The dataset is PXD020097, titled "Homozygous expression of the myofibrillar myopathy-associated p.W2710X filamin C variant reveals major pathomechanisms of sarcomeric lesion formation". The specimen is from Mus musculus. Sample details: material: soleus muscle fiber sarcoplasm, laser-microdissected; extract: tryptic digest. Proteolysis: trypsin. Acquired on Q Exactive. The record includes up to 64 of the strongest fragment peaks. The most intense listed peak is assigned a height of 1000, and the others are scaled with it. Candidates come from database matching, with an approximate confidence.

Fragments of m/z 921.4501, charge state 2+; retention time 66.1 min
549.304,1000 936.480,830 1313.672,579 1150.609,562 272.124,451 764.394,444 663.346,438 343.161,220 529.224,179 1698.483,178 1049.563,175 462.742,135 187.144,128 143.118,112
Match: K(+27.99)DAGEYTITATNPFGTK
Assignment confidence: more likely than not, 65%
Could also be: (+27.99)-KDAGEYTITATNPFGTK [less likely, 25%]
The peaks do not settle the modification site.
Source protein: Titin (Ttn, A2ASS6)
Measured neutral mass: 1840.886 Da
Annotated peaks for the leading candidate:
549.304,1000[y5] 936.480,830[y9] 1313.672,579[y12] 1150.609,562[y11] 272.124,451[b2] 764.394,444[y7] 663.346,438[y6] 343.161,220[b3] 529.224,179[b5] 1698.483,178[unknown] 1049.563,175[y10] 462.742,135[unknown] 187.144,128[unknown] 143.118,112[unknown]